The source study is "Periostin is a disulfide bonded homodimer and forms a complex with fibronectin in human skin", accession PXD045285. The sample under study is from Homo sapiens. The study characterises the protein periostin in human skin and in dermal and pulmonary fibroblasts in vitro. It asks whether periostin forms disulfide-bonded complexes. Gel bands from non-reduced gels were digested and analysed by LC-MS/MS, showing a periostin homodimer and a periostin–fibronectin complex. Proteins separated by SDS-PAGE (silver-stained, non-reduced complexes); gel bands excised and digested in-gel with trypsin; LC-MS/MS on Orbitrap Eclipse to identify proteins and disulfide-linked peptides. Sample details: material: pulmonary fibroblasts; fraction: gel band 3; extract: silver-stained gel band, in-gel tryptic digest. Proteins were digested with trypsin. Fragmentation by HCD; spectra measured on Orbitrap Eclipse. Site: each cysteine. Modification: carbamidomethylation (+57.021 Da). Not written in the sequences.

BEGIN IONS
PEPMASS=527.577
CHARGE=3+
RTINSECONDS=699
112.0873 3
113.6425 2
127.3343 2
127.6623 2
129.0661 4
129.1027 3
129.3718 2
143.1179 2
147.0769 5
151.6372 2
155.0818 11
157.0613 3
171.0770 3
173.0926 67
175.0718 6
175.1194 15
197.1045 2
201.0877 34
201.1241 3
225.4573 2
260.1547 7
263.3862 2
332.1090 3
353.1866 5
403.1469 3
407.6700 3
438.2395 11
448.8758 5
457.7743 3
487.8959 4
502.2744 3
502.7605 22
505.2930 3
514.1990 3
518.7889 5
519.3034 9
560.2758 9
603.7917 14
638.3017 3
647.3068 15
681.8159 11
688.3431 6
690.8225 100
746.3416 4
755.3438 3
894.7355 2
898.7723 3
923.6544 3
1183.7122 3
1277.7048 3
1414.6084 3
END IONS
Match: AESSSDEAVADTSRR
Posterior probability: 99%
Close rivals: n/a
Modifications: none | Calculated mass: 1579.7074 Da | Bonds covered: 10 of 14 | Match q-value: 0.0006 | Source protein: Laminin subunit alpha-4 (LAMA4, Q16363) | Residues: 683-697 | Protein's organism: Homo sapiens
Fragment assignments: {"175.1194": "y1", "519.3034": "y4", "260.1547": "y4++", "353.1866": "y6++", "438.2395": "y8++", "502.7605": "y9++", "560.2758": "y10++", "603.7917": "y11++", "647.3068": "y12++", "690.8225": "y13++", "755.3438": "y14++", "201.0877": "b2", "502.2744": "y4-NH3", "688.3431": "y6-NH3", "638.3017": "y12-H2O++", "681.8159": "y13-H2O++", "746.3416": "y14-H2O++", "173.0926": "a2", "147.0769": "SS-CO internal", "157.0613": "SS-H2O internal", "175.0718": "SS internal", "332.1090": "SDE internal", "403.1469": "SDEA internal", "112.0873": "imm(R-NH3)"}